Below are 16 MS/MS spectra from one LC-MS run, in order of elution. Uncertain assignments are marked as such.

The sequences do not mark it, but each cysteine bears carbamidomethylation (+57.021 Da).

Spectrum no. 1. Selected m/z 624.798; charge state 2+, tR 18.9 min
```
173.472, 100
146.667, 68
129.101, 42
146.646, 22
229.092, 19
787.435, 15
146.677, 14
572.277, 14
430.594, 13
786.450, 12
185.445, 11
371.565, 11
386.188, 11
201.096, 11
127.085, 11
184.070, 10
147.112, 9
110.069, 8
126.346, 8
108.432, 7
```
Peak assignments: none
Shortlist: not identified

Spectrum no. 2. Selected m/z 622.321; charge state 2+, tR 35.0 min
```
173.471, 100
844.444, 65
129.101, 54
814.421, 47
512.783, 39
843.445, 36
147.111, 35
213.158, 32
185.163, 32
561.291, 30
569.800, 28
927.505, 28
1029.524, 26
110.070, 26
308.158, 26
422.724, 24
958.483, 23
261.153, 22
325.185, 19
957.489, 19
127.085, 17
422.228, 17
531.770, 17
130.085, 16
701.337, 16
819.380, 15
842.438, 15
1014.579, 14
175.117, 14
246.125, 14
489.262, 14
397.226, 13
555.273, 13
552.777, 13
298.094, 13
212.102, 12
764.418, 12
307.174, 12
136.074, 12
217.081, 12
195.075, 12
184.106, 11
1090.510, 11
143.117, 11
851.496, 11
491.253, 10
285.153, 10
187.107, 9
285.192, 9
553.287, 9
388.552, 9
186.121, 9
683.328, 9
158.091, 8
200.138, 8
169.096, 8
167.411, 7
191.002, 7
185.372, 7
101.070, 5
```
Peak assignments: none
Shortlist: unidentified

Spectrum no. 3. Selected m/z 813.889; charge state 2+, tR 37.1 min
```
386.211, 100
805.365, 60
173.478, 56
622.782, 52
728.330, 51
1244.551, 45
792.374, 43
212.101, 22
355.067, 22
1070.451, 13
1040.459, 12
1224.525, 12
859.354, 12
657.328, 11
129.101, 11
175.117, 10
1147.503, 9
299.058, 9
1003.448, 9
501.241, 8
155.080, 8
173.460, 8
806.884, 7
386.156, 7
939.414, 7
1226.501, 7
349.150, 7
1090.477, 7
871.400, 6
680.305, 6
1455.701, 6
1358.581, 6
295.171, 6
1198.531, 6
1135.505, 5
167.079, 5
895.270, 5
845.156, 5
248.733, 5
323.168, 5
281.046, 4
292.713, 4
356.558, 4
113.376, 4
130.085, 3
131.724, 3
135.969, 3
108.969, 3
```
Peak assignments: none
Shortlist: unassigned

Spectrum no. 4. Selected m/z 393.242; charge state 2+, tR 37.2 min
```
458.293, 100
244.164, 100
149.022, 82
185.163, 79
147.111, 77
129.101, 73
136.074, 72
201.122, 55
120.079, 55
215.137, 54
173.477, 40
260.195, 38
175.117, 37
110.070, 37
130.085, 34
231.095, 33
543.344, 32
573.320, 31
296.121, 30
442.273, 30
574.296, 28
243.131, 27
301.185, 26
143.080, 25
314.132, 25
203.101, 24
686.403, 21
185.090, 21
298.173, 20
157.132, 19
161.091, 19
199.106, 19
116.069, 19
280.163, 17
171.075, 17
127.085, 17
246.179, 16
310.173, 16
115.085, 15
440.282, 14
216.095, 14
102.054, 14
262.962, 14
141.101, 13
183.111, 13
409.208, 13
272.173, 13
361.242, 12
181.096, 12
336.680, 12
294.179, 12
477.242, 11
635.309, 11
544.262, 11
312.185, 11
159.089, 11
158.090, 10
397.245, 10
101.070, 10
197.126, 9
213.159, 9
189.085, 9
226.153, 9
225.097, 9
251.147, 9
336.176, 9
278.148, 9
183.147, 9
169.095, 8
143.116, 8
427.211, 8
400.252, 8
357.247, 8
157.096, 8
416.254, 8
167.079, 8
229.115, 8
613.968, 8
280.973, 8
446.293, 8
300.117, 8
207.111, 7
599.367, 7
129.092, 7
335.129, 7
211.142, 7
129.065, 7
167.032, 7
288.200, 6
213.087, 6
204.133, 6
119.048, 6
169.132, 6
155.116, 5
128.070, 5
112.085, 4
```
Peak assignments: 129.101 = y1-H2O | 130.085 = y1-NH3 | 147.111 = y1 | 185.163 = a2 | 213.159 = b2 | 260.195 = y2 | 296.121 = internal DPT-H2O | 310.173 = b3-H2O | 314.132 = internal DPT | 361.242 = y3 | 440.282 = y4-H2O | 458.293 = y4 | 573.320 = y5 | 686.403 = y6
Shortlist:
- VIDPTIK, probability 95%

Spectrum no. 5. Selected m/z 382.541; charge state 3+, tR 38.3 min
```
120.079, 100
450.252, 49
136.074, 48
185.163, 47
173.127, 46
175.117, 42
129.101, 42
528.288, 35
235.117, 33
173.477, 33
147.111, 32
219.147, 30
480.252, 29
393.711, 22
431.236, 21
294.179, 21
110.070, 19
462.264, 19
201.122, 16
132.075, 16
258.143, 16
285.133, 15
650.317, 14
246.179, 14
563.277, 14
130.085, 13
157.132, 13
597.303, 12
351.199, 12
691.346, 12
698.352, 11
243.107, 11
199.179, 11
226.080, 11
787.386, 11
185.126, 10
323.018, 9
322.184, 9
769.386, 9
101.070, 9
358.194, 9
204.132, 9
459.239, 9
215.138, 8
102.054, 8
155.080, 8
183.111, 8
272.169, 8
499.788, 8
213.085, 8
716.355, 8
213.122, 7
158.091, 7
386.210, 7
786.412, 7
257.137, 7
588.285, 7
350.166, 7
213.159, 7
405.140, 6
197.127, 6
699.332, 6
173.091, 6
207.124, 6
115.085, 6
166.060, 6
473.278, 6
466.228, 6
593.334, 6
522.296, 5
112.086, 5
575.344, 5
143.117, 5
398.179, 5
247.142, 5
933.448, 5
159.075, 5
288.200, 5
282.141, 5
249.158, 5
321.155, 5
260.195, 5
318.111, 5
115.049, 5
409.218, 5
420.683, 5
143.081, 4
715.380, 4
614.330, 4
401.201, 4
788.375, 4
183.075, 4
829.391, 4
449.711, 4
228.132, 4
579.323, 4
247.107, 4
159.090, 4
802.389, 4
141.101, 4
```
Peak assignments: 101.070 = Imm-Q | 110.070 = Imm-H | 120.079 = Imm-F | 129.101 = y1-H2O | 130.085 = y1-NH3 | 136.074 = Imm-Y | 147.111 = y1 | 185.163 = a2 | 213.159 = b2 | 294.179 = y2 | 398.179 = internal YPH | 431.236 = y3 | 528.288 = y4 | 691.346 = y5 | 698.352 = b6-NH3 | 715.380 = b6 | 802.389 = y6-NH3 | 933.448 = y7
Shortlist:
- VINQYPHFK, probability 90%

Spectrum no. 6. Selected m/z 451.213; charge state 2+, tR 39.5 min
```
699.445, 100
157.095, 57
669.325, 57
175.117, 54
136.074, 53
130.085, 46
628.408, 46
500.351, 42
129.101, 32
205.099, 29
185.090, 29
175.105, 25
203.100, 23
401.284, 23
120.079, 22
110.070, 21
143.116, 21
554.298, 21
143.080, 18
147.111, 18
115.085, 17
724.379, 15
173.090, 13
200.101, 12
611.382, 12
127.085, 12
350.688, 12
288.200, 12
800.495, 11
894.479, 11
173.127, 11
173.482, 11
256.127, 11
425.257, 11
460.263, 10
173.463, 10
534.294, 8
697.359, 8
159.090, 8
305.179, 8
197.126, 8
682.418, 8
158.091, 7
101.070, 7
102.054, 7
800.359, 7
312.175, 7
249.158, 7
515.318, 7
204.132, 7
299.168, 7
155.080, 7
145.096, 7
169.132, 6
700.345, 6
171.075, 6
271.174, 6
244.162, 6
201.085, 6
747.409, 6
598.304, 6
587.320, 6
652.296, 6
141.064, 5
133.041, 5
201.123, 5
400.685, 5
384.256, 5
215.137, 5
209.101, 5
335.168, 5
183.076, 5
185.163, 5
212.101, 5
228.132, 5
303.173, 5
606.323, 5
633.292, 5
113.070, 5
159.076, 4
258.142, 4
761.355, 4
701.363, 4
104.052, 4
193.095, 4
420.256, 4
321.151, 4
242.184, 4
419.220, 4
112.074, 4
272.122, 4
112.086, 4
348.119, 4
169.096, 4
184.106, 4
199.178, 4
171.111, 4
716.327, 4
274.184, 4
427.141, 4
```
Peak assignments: none
Shortlist: unassigned

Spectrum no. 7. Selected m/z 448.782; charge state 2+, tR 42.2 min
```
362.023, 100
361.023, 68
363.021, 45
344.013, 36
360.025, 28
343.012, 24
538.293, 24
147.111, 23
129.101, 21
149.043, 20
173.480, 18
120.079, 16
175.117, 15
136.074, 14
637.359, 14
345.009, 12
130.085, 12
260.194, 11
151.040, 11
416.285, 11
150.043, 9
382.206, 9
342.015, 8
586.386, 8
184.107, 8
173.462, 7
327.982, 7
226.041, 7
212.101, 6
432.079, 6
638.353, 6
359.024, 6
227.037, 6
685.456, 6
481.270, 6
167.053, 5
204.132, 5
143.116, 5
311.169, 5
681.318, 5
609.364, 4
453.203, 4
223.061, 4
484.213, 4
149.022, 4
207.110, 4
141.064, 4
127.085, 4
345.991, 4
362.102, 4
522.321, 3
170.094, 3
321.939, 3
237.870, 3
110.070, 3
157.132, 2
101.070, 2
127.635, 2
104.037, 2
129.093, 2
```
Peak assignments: 129.101 = y1-H2O | 130.085 = y1-NH3 | 147.111 = y1 | 260.194 = y2 | 416.285 = y4 | 481.270 = b5 | 538.293 = b6 | 609.364 = a7 | 637.359 = b7
Shortlist:
- VIGPNGVLK, probability 45%

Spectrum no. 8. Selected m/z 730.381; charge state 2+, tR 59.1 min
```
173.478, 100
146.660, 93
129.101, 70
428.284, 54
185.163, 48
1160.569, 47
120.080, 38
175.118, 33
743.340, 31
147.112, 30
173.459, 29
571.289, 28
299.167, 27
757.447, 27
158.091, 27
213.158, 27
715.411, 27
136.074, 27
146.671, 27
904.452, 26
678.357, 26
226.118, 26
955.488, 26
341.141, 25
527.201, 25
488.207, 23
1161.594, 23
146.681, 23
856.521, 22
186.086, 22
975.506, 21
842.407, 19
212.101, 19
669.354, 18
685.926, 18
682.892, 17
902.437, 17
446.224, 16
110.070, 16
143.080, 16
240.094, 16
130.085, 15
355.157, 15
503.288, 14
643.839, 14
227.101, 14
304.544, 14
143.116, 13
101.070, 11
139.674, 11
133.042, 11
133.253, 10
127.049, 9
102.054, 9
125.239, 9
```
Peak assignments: 101.070 = Imm-Q | 102.054 = Imm-E | 136.074 = Imm-Y | 158.091 = y1-NH3 | 175.118 = y1 | 185.163 = a2 | 213.158 = b2 | 571.289 = y5 | 743.340 = y7 | 842.407 = y8 | 955.488 = y9
Shortlist:
- VIEYLVGDGPQNR, probability 85%

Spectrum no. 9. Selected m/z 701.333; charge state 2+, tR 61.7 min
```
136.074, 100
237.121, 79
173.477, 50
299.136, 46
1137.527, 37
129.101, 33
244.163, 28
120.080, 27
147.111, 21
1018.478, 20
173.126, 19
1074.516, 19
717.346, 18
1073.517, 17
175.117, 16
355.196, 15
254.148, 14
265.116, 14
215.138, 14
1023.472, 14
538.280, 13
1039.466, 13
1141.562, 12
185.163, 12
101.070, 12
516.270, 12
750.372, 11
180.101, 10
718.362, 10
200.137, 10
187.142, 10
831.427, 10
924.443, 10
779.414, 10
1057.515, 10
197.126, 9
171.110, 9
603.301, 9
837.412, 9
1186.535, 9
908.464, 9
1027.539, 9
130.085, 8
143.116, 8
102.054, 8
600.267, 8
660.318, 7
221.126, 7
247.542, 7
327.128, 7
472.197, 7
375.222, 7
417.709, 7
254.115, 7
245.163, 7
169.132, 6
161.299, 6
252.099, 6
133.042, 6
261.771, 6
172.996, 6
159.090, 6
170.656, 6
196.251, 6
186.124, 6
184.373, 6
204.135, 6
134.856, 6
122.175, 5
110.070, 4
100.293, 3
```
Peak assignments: 101.070 = Imm-Q | 102.054 = Imm-E | 129.101 = y1-H2O | 130.085 = y1-NH3 | 136.074 = Imm-Y | 147.111 = y1 | 237.121 = a2 | 265.116 = b2 | 375.222 = y3 | 472.197 = internal NDEL | 538.280 = y4 | 779.414 = y6 | 908.464 = y7 | 1137.527 = y9
Shortlist:
- TYNDELQYLDK, probability 75%
Looks chimeric with: LTFDSSFSPNTGK, charge 2, m/z 700.84; its peaks: 215.138 = b2 | 516.270 = y5 | 603.301 = y6 | 750.372 = y7 | 1039.466 = y10

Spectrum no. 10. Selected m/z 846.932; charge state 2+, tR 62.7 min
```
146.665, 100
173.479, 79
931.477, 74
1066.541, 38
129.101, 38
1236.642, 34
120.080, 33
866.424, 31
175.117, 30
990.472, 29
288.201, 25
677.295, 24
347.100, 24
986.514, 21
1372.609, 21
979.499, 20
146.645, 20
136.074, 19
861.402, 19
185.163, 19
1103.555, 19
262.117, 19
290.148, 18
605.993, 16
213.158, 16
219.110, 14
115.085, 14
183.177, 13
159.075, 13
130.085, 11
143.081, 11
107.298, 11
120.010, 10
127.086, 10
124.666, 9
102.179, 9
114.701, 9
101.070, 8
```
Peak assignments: none
Shortlist: no reliable match

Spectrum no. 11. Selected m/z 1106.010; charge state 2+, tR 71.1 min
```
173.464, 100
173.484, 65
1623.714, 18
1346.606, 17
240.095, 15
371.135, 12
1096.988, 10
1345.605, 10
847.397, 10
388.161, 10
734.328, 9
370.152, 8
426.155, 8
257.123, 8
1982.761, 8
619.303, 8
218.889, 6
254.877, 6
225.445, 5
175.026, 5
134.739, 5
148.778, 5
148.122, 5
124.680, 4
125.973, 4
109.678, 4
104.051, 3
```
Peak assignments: 104.051 = Imm-M | 240.095 = b2-NH3 | 257.123 = b2 | 370.152 = b3-H2O | 371.135 = b3-NH3 | 388.161 = b3 | 619.303 = y6 | 734.328 = y7 | 847.397 = y8 | 1096.988 = p-H2O^2 | 1623.714 = y14
Shortlist:
- QQMLSPNECYILDNGVDSK, probability 90%

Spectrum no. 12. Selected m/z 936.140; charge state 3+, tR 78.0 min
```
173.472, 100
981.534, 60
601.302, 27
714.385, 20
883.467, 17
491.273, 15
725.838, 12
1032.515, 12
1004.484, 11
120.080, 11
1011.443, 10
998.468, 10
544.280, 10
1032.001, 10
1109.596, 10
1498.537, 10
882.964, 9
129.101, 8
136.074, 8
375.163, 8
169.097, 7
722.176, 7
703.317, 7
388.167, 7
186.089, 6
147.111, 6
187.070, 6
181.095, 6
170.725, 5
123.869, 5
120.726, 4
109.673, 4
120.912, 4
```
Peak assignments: none
Shortlist: unknown

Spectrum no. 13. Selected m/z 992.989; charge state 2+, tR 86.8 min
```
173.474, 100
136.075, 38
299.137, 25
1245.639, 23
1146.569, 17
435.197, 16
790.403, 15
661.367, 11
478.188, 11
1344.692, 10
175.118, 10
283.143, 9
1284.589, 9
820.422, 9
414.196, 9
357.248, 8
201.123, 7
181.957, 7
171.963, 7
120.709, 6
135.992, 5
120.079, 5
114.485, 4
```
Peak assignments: 136.075 = Imm-Y | 299.137 = a2 | 435.197 = y3 | 661.367 = y5 | 790.403 = y6 | 1146.569 = y9 | 1245.639 = y10 | 1344.692 = y11
Shortlist:
- YYGGAEVVDQIELLCQK, probability 90%

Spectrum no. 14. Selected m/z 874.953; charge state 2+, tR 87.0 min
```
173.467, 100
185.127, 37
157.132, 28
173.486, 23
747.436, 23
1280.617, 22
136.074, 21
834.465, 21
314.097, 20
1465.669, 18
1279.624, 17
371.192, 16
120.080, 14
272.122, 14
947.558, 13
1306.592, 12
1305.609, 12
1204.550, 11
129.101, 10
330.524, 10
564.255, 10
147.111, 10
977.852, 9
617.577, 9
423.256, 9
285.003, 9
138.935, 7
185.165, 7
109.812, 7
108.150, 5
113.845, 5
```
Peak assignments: 129.101 = y1-H2O | 136.074 = Imm-Y | 147.111 = y1 | 157.132 = a2 | 185.127 = b2 | 423.256 = y3 | 747.436 = y6 | 834.465 = y7 | 947.558 = y8 | 1279.624 = y11 | 1280.617 = y11 M+1
Shortlist:
- ALVDAGCDLSPLNYIK, probability 90%

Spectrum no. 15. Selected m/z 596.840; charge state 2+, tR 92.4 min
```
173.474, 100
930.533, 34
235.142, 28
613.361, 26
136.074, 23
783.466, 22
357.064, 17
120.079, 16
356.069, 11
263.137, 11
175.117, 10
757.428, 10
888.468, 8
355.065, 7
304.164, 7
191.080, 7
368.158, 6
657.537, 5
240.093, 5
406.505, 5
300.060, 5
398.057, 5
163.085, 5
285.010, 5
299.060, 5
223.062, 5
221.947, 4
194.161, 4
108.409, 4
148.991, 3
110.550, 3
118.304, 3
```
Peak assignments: 120.079 = Imm-F | 136.074 = Imm-Y | 175.117 = y1 | 235.142 = a2 | 263.137 = b2 | 368.158 = internal YFG | 613.361 = y5 | 783.466 = y7 | 930.533 = y8
Shortlist:
- VYFGLPLLDR, probability 80%

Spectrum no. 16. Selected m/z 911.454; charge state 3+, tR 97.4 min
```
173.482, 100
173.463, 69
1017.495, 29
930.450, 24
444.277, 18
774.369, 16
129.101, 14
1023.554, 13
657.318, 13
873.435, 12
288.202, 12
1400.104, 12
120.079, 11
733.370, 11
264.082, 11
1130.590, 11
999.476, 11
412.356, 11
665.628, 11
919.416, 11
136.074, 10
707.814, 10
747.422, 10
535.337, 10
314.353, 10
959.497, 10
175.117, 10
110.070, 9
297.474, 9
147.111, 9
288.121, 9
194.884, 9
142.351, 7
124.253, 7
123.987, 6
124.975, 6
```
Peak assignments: none
Shortlist: none found

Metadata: The material is from Labeo rohita. Conditions of this sample: material: intestine tissue; treatment: vehicle (PBS injection); time: 48 hours post infection. The digesting enzyme was trypsin. Measured on Orbitrap Fusion (HCD).